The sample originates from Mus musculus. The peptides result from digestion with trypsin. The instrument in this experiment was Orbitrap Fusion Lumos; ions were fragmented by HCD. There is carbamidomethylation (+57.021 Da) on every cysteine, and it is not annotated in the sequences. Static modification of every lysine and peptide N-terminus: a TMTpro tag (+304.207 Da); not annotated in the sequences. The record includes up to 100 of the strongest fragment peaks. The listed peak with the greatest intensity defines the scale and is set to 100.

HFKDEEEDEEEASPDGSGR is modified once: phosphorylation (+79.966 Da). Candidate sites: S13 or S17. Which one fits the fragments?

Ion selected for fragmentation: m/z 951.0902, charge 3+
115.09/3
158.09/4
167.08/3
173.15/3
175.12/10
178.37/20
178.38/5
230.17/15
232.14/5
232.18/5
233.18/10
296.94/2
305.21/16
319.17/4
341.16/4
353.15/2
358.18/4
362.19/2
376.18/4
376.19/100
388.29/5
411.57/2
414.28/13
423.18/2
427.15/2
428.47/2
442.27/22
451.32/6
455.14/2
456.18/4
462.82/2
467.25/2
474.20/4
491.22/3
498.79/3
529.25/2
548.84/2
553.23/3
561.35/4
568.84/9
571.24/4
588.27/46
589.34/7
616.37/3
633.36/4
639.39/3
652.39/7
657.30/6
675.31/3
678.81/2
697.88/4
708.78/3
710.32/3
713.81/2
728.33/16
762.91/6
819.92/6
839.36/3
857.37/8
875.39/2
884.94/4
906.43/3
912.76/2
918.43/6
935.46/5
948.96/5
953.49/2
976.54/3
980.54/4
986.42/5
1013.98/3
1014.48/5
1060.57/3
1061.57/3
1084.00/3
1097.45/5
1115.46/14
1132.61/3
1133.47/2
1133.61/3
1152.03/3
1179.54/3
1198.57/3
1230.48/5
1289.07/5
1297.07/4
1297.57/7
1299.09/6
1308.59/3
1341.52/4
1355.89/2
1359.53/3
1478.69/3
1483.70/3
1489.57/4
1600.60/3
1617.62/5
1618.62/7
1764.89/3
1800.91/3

The fragment evidence, y3 at 319.17, y4 at 376.19 and y6 at 588.27, agrees with S13 but not with S17. Site = S13; peptide = HFKDEEEDEEEAS(ph)PDGSGR.

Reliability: high
Peak identities:
158.09 → y1-NH3
175.12 → y1
232.14 → y2
305.21 → intact tag
319.17 → y3
358.18 → y4-H2O
376.19 → y4
414.28 → a1
442.27 → b1
474.20 → y5-NH3
491.22 → y5
561.35 → a2
568.84 → b4++
571.24 → y6-NH3
588.27 → y6
589.34 → b2
633.36 → b5++
657.30 → y7-H3PO4
697.88 → b6++
728.33 → y8-H3PO4
819.92 → b8++
857.37 → y9-H3PO4
918.43 → prec-H3PO4+++
948.96 → b10++
986.42 → y10-H3PO4
1115.46 → y11-H3PO4
1230.48 → y12-H3PO4
1359.53 → y13-H3PO4
1617.62 → y15-H3PO4
1618.62 → y15-H3PO4 isotope